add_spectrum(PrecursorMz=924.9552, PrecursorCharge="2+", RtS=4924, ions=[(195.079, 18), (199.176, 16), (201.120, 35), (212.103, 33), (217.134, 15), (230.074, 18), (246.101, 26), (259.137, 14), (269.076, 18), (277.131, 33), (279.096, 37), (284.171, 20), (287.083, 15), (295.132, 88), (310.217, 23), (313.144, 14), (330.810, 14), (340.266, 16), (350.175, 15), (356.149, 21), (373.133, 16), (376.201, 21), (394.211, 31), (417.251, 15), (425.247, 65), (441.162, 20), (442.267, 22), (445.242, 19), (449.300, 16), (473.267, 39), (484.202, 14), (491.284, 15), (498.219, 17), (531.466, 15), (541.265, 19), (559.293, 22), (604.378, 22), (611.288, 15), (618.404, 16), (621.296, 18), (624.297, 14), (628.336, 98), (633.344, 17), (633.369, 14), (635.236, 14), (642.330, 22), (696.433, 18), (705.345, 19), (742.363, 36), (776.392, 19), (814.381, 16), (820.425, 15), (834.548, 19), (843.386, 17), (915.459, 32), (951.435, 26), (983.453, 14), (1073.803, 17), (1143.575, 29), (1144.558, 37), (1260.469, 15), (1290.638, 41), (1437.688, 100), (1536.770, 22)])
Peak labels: 628.34 y6; 915.46 y9; 1143.58 y11; 1290.64 y12; 1437.69 y13; 1536.77 y14; 212.10 b2; 559.29 b5; 425.25 y4-NH3; 195.08 b2-NH3; 394.21 b4-H2O; 445.24 internal PTVF
Candidate: NPTVFFDITADGEPLGR - 0.85
Elemental formula: C83H125N21O27
Precursor mass error: -5.2 ppm
Cleavage: one end was not made by the enzyme
Residues the ladder does not order: N1-P2, D7-I8, T9-D11, G12-R17

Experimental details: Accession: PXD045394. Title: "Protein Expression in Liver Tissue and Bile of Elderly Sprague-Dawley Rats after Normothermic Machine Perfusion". The sample was obtained from Rattus norvegicus. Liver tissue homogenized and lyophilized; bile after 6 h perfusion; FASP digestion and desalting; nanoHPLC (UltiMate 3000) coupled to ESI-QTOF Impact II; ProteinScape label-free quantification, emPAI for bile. Protein digestion was performed with trypsin. Spectrometer: impact II.